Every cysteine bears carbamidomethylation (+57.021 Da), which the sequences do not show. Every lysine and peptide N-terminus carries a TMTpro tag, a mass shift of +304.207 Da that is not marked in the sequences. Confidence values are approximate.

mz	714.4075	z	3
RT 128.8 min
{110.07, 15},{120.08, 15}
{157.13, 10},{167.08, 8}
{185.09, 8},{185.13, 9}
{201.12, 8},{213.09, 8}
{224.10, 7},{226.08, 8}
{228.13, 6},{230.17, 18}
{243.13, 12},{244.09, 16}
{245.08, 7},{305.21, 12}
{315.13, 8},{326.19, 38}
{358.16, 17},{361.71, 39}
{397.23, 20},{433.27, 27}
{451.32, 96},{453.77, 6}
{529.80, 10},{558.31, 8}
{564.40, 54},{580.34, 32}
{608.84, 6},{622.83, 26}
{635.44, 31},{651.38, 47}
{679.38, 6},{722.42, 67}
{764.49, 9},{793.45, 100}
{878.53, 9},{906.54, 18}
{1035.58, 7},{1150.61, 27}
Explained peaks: 451.32 y1 +K; 564.40 y2 +I; 635.44 y3 +A; 764.49 y4 +E; 878.53 y5 +N; 433.27 b1 +Q; 580.34 b2 +F; 651.38 b3 +A; 722.42 b4 +A; 793.45 b5 +A; 906.54 b6 +L; 1035.58 b7 +E; 1150.61 b8 +D; 157.13 internal AL-CO; 185.13 internal AL; 226.08 internal NE-H2O; 228.13 internal LN; 243.13 internal LE; 244.09 internal NE; 245.08 internal ED; 315.13 internal NEA; 358.16 internal LED; 120.08 imm. F; 305.21 intact tag
Candidate: QFAAALEDLNEAIK
Posterior probability: 0.99
Chemical formula: C84[13C]14H159N19[15N]4O29
Intensity explained: 74%
Bond coverage: 13 of 13
Protein: Protein TANC2 (TANC2, Q9HCD6)
Position in protein: 1340-1353
Residues the ladder does not order: none

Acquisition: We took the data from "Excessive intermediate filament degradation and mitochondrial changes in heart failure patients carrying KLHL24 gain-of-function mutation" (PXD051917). This sample is of Homo sapiens origin. Peptides were generated by digestion with trypsin. The instrument was Orbitrap Exploris 480, and the fragmentation method was HCD.